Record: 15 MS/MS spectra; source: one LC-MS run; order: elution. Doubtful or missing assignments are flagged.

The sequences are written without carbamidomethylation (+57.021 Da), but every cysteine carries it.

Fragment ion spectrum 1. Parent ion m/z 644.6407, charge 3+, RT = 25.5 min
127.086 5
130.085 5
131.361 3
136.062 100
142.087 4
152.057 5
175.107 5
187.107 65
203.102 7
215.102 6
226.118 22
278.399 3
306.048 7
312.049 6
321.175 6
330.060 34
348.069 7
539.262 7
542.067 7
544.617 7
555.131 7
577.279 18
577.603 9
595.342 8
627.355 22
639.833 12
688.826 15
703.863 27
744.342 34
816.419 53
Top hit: TTPQQGASGPGRS(+79.97)PVGQAR 0.50; TTPQQGAS(+79.97)GPGRSPVGQAR 0.10
Fragment ions for the leading candidate: 816.419 = y17-H3PO4^2, 744.342 = y15-NH3^2, 703.863 = y15-H3PO4^2, 627.355 = y6, 577.279 = y17^3, 688.826 = y14^2, 639.833 = y14-H3PO4^2, 203.102 = b2, 175.107 = a2

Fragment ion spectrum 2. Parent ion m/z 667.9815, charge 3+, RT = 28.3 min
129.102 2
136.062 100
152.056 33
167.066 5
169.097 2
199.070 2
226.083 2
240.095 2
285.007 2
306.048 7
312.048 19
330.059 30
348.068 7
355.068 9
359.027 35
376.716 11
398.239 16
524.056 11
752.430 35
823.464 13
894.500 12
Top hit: QSSGPSSS(+79.97)PAAAAAPEKPGPK 0.35; QSSGPSS(+79.97)SPAAAAAPEKPGPK 0.10; QSSGPS(+79.97)SSPAAAAAPEKPGPK 0.05; QSS(+79.97)GPSSSPAAAAAPEKPGPK 0.05
Fragment ions for the leading candidate: 752.430 = y7, 398.239 = y4, 823.464 = y8, 894.500 = y9, 376.716 = y7^2, 129.102 = y1-H2O, 199.070 = b2-NH3

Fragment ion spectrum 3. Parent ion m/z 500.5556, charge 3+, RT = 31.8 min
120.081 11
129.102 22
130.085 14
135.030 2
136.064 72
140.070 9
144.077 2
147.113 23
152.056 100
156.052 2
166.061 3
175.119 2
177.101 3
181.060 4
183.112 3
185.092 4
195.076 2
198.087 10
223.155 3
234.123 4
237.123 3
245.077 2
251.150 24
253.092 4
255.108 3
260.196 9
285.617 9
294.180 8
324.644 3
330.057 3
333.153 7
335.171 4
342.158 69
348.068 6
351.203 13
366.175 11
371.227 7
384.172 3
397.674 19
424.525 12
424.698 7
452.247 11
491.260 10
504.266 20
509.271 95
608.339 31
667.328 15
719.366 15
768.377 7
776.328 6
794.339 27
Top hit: LHDSS(+79.97)GSQVGTGFK 0.35; LHDS(+79.97)SGSQVGTGFK 0.35; LHDSSGS(+79.97)QVGTGFK 0.25
Fragment ions for the leading candidate: 509.271 = y5, 608.339 = y6, 794.339 = b8-H3PO4, 251.150 = b2, 147.113 = y1, 129.102 = y1-H2O, 397.674 = b8-H3PO4^2, 719.366 = y7-NH3, 130.085 = y1-NH3, 351.203 = y3, 366.175 = b3, 120.081 = imm(F), 452.247 = y4, 491.260 = y5-H2O, 294.180 = y2, 253.092 = internal HD, 223.155 = a2

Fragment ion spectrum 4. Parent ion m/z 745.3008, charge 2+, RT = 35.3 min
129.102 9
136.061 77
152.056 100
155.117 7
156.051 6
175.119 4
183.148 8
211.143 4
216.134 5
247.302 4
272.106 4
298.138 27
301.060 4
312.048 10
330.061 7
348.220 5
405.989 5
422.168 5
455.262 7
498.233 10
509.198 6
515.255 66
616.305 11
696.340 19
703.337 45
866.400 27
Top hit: S(+79.97)LDNNYSTPNER 0.99
Fragment ions: 515.255 = y4, 703.337 = y6, 866.400 = y7, 298.138 = b3-H3PO4, 616.305 = y5, 498.233 = y4-NH3, 175.119 = y1

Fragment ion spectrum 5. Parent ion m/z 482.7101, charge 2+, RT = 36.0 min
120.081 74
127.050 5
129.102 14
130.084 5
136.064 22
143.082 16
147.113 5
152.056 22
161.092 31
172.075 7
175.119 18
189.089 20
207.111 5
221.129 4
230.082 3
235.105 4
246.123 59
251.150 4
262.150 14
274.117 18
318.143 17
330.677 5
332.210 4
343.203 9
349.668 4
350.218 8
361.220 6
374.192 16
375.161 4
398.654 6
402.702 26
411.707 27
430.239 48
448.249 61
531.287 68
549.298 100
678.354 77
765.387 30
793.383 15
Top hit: TSFTS(+79.97)VSR 0.70; TSFT(+79.97)SVSR 0.20
Fragment ions for the leading candidate: 678.354 = y6-H3PO4, 120.081 = imm(F), 531.287 = y5-H3PO4, 430.239 = y4-H3PO4, 161.092 = a2, 765.387 = y7-H3PO4, 189.089 = b2, 175.119 = y1, 318.143 = b3-H2O, 262.150 = y2, 343.203 = y3-H2O, 361.220 = y3

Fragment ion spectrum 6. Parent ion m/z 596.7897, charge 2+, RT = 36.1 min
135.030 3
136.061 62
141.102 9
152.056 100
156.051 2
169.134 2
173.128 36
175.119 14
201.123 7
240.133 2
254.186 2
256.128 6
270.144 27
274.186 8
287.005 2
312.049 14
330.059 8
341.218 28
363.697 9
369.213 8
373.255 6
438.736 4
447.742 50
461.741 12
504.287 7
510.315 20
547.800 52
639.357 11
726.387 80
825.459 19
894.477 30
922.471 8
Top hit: SIS(+79.97)VSEHVVR 0.99
Fragment ions: 726.387 = y6, 547.800 = parent-H3PO4^2, 447.742 = y8-H3PO4^2, 173.128 = a2, 894.477 = y8-H3PO4, 270.144 = b3-H3PO4, 510.315 = y4, 825.459 = y7, 175.119 = y1, 639.357 = y5, 363.697 = y6^2, 274.186 = y2, 369.213 = b4-H3PO4, 201.123 = b2, 504.287 = y9-H3PO4^2, 373.255 = y3

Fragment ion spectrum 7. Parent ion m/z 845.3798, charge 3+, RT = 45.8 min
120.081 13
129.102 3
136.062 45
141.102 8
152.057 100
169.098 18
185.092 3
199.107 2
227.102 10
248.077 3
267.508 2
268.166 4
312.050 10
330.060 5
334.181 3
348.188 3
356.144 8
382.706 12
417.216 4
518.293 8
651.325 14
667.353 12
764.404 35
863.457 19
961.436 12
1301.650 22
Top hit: APVPSTCSSTFPEELS(+79.97)PPSHQAK 0.90
Fragment ions: 764.404 = y7, 1301.650 = y12-H3PO4, 169.098 = b2, 651.325 = y12-H3PO4^2, 120.081 = imm(F), 382.706 = y7^2, 667.353 = y6, 141.102 = a2, 356.144 = internal PEE, 268.166 = b3, 417.216 = y8-H3PO4^2, 334.181 = y6^2, 129.102 = y1-H2O

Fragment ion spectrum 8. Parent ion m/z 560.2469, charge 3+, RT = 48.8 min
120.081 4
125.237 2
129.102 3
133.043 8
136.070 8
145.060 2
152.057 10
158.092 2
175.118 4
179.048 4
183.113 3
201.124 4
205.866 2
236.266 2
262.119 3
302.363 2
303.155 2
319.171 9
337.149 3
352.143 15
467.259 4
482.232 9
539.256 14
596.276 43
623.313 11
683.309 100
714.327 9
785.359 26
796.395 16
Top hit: IS(+79.97)IGGGSCAISGGYGSR 0.50; ISIGGGS(+79.97)CAISGGYGSR 0.50
Fragment ions for the leading candidate: 683.309 = y7, 596.276 = y6, 785.359 = b9-H3PO4, 796.395 = y8, 539.256 = y5, 482.232 = y4, 319.171 = y3, 714.327 = b8-H3PO4, 133.043 = imm(C(cam)), 467.259 = b6-H3PO4, 175.118 = y1, 201.124 = internal IS, 183.113 = b2-H3PO4, 158.092 = y1-NH3, 145.060 = internal GS

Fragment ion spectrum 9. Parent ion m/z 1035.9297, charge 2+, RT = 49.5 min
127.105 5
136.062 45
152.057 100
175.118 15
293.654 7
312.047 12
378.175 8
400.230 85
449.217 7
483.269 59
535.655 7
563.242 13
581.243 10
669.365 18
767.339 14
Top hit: (-17.03)-QGSITS(+79.97)PQANEQSVT(+79.97)PQR 0.40; (-17.03)-QGSIT(+79.97)SPQANEQSVT(+79.97)PQR 0.15; (-17.03)-QGS(+79.97)ITSPQANEQSVT(+79.97)PQR 0.05
Fragment ions for the leading candidate: 400.230 = y3, 483.269 = y4-H3PO4, 669.365 = y6-H3PO4, 175.118 = y1, 767.339 = y6, 563.242 = y4-H2O, 581.243 = y4

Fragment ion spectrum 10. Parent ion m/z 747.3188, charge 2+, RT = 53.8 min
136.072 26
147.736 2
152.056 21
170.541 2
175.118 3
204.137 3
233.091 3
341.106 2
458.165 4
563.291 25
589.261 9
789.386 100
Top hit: YS(+79.97)SSSIPEPFGSR 0.30; YSSSS(+79.97)IPEPFGSR 0.25; YSSS(+79.97)SIPEPFGSR 0.20; YSS(+79.97)SSIPEPFGSR 0.10
Fragment ions for the leading candidate: 789.386 = y7, 563.291 = y5, 175.118 = y1, 233.091 = b2-H3PO4

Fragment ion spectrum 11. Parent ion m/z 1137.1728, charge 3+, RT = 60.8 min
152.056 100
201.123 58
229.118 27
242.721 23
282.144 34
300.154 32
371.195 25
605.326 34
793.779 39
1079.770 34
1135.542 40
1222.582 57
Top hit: EVAATEEDVTRLPS(+79.97)PTS(+79.97)PFSSLSQDQAATSK 0.35
Fragment ions: 201.123 = a2, 1222.582 = y12, 1135.542 = y11, 605.326 = y6, 282.144 = b3-H2O, 300.154 = b3, 229.118 = b2, 371.195 = b4

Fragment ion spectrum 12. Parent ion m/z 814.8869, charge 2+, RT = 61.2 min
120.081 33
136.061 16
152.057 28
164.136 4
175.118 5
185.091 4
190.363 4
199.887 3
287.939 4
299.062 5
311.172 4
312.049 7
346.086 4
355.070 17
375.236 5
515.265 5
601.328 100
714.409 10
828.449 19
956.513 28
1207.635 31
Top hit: SAFS(+79.97)SLQNIPESLR 0.40; SAFSS(+79.97)LQNIPESLR 0.30; S(+79.97)AFSSLQNIPESLR 0.20
Fragment ions for the leading candidate: 601.328 = y5, 120.081 = imm(F), 956.513 = y8, 828.449 = y7, 714.409 = y6, 375.236 = y3, 175.118 = y1

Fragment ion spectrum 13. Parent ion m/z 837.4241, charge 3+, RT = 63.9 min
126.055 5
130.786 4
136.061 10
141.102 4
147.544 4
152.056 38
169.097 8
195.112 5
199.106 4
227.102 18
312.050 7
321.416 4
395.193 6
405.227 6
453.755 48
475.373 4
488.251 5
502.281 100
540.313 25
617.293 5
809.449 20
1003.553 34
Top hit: T(+79.97)VSFSAIEVVPAPEPPPATPPQAK 0.25; TVSFS(+79.97)AIEVVPAPEPPPATPPQAK 0.15; TVS(+79.97)FSAIEVVPAPEPPPATPPQAK 0.15
Fragment ions for the leading candidate: 502.281 = y10^2, 453.755 = y9^2, 1003.553 = y10, 540.313 = y5, 809.449 = y8, 227.102 = internal PE, 169.097 = internal PA, 405.227 = y8^2, 395.193 = internal PAPE, 195.112 = internal PP, 199.106 = internal TP, 141.102 = internal PA-CO

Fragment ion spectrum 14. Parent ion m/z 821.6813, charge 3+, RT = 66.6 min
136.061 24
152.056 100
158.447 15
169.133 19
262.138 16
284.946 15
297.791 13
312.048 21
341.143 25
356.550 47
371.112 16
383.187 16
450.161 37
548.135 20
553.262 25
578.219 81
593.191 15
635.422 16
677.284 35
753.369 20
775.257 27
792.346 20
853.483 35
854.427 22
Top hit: (-17.03)-QGS(+79.97)PDQVSPVSEM(+15.99)TSTSLYQDK 0.90
Fragment ions: 578.219 = b6-H3PO4, 450.161 = b5-H3PO4, 677.284 = b7-H3PO4, 775.257 = b7, 341.143 = internal PDQ, 553.262 = y4, 854.427 = y7, 548.135 = b5, 753.369 = y6, 262.138 = y2

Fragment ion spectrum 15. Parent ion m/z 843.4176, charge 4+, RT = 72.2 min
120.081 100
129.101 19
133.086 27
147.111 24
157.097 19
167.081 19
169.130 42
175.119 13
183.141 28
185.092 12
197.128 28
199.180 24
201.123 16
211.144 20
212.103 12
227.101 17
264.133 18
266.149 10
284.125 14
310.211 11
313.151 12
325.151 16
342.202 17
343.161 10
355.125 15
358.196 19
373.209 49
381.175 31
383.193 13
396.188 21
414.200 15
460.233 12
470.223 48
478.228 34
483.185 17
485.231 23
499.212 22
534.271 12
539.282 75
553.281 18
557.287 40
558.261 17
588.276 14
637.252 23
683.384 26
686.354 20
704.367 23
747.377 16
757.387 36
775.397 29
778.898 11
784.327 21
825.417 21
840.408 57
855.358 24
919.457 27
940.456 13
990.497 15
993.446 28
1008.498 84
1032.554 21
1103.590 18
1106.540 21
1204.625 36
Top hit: ILDPNTGEPAPVLSSPPPADVSTFLAFPS(+79.97)PEK 0.90
Fragment ions: 120.081 = imm(F), 1008.498 = b10, 539.282 = y5-H3PO4, 840.408 = b8, 373.209 = y3, 470.223 = internal PADVS, 1204.625 = b12, 757.387 = y7-H3PO4, 478.228 = internal PPPAD, 381.175 = internal PPAD, 197.128 = internal PV, 919.457 = b9-H2O, 199.180 = a2, 855.358 = y7, 147.111 = y1, 637.252 = y5, 499.212 = internal PNTGE, 784.327 = y6, 686.354 = y6-H3PO4, 129.101 = y1-H2O, 157.097 = internal SP-CO, 167.081 = internal SP-H2O, 558.261 = y9^2, 342.202 = b3, 227.101 = internal EP, 201.123 = internal LS, 990.497 = b10-H2O, 284.125 = internal GEP, 383.193 = internal PADV, 940.456 = y17^2, 212.103 = internal PN, 185.092 = internal SP, 313.151 = internal PNT, 310.211 = internal PVL, 266.149 = internal PAP

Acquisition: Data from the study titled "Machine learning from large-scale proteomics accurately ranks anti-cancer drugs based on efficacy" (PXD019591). Sampled organism(s): Homo sapiens. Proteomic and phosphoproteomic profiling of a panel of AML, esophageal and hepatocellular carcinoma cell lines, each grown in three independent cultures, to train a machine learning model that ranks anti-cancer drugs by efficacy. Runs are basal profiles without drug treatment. The sample: material: cancer cell line. Protease used: trypsin. Run on Q Exactive Plus.